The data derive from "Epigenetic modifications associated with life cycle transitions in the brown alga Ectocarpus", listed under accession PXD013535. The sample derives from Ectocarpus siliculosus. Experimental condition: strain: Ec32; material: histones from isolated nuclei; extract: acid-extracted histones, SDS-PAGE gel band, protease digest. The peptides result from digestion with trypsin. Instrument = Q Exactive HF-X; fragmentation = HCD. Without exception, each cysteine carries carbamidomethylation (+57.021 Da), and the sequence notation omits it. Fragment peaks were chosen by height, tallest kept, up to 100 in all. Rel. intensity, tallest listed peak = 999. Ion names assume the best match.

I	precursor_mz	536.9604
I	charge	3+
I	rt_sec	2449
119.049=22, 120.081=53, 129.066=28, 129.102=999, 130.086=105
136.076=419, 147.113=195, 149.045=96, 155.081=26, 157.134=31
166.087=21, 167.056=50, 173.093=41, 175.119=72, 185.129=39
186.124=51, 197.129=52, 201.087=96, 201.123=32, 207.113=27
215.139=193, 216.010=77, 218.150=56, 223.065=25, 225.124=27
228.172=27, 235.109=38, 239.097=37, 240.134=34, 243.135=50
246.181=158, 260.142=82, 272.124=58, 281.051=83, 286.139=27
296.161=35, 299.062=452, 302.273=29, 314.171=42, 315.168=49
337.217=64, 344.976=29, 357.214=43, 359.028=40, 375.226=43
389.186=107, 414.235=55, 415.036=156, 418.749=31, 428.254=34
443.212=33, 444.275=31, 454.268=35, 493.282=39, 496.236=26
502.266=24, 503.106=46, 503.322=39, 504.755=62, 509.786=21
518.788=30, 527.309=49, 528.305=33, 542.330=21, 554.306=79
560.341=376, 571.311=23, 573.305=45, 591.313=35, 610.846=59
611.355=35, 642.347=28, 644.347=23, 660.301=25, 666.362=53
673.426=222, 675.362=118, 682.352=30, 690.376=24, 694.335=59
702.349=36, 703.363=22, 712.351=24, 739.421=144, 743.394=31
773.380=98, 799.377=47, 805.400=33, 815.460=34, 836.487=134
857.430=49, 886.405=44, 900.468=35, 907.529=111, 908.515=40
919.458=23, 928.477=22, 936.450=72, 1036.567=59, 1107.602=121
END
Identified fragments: y1 (147.113), y2 (246.181), y3 (375.226), y4 (503.322), y5 (560.341), y6 (673.426), y6²⁺ (337.217), y7 (836.487), y7²⁺ (418.749), y8 (907.529), y8²⁺ (454.268), y9 (1036.567), y9²⁺ (518.788), y10 (1107.602), y10²⁺ (554.306), y11²⁺ (610.846), y12²⁺ (675.362), y13²⁺ (739.421), y13³⁺ (493.282), b2 (260.142), b3 (389.186), b4 (502.266), b5 (573.305), b6 (702.349), b7 (773.380), b8 (936.450), b12²⁺ (682.352), y1-H2O (129.102), y1-NH3 (130.086), y2-H2O (228.172), y3-H2O (357.214), y5-H2O (542.330), y9-H2O²⁺ (509.786), y12-H2O²⁺ (666.362), int IA-CO (157.134), int AE-CO (173.093), int IA (185.129), int GK (186.124), int AE (201.087), int AY-CO (207.113), int EI-CO (215.139), int EI-H2O (225.124), int AY (235.109), int EI (243.135), int AEA (272.124), int EIA-H2O (296.161), int EIA (314.171), int GKE (315.168), int GKEV (414.235), int LGKE (428.254), int EIAE (443.212), Imm-Y (136.076)
Top hit: MKEIAEAYLGKEVK
ID confidence: 0.99
Share of listed intensity explained: 68%
Bonds covered: 13 of 13
Source protein: Molecular chaperones HSP70/HSC70, HSP70 superfamily (HSP, D8LI58)
Position in protein: 178-191
Taxon: Ectocarpus siliculosus
Order not fixed by the main ion series: none